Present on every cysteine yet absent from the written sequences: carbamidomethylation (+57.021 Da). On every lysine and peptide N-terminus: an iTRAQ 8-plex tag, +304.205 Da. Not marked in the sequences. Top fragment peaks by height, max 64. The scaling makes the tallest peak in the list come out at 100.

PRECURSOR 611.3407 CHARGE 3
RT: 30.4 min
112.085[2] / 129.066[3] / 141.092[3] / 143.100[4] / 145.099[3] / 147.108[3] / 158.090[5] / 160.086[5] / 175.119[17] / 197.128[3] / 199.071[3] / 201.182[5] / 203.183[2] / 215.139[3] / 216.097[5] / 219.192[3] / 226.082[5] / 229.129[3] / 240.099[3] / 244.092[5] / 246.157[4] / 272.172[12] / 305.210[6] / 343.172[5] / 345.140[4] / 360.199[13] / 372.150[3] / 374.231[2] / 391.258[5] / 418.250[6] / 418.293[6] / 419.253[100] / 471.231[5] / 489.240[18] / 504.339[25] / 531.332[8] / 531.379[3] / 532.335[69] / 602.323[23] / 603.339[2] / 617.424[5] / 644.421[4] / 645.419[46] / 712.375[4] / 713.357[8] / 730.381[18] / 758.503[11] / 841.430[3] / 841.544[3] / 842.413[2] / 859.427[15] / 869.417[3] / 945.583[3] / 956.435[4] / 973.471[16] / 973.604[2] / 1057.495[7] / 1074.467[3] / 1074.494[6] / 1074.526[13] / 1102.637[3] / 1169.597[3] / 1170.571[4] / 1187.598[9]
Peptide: NILLTNEQLENAR (99%)
Monoisotopic mass: 1831.0106 Da; Precursor mass error: -5.6 ppm; Cleavages seen: 12 of 12; Protein match: Sideroflexin-1 (Sfxn1, Q99JR1); Protein positions: 36-48
Annotated peaks:
112.085[2] (n/a) / 129.066[3] (n/a) / 141.092[3] (n/a) / 143.100[4] (n/a) / 145.099[3] (n/a) / 147.108[3] (n/a) / 158.090[5] (y1-NH3) / 160.086[5] (n/a) / 175.119[17] (y1) / 197.128[3] (internal LT-H2O) / 199.071[3] (n/a) / 201.182[5] (n/a) / 203.183[2] (n/a) / 215.139[3] (internal LT) / 216.097[5] (internal TN) / 219.192[3] (n/a) / 226.082[5] (internal NE-H2O) / 229.129[3] (y2-NH3) / 240.099[3] (n/a) / 244.092[5] (internal NE) / 246.157[4] (y2) / 272.172[12] (n/a) / 305.210[6] (intact tag) / 343.172[5] (y3-NH3) / 345.140[4] (internal TNE) / 360.199[13] (y3) / 372.150[3] (internal NEQ) / 374.231[2] (n/a) / 391.258[5] (a1) / 418.250[6] (n/a) / 418.293[6] (n/a) / 419.253[100] (b1) / 471.231[5] (y4-H2O) / 489.240[18] (y4) / 504.339[25] (a2) / 531.332[8] (n/a) / 531.379[3] (n/a) / 532.335[69] (b2) / 602.323[23] (y5) / 603.339[2] (n/a) / 617.424[5] (a3) / 644.421[4] (n/a) / 645.419[46] (b3) / 712.375[4] (y6-H2O) / 713.357[8] (y6-NH3) / 730.381[18] (y6) / 758.503[11] (b4) / 841.430[3] (y7-H2O) / 841.544[3] (b5-H2O) / 842.413[2] (y7-NH3) / 859.427[15] (y7) / 869.417[3] (n/a) / 945.583[3] (n/a) / 956.435[4] (y8-NH3) / 973.471[16] (y8) / 973.604[2] (b6) / 1057.495[7] (y9-NH3) / 1074.467[3] (n/a) / 1074.494[6] (n/a) / 1074.526[13] (y9) / 1102.637[3] (b7) / 1169.597[3] (y10-H2O) / 1170.571[4] (y10-NH3) / 1187.598[9] (y10)

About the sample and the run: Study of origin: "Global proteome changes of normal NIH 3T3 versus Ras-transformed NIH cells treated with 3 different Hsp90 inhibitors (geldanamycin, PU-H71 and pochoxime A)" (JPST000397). Species sampled: Mus musculus. Recorded for this sample: material: cultured fibroblast cells; time: 24 h treatment; medium: DMEM with 10% fetal bovine serum; mixed in run: normal NIH-3T3 and Ras-transformed NIH-3T3 cells treated with vehicle (DMSO), geldanamycin, PU-H71 or pochoxime A. The peptides come from proteins digested with trypsin. Instrument of acquisition: TripleTOF 5600.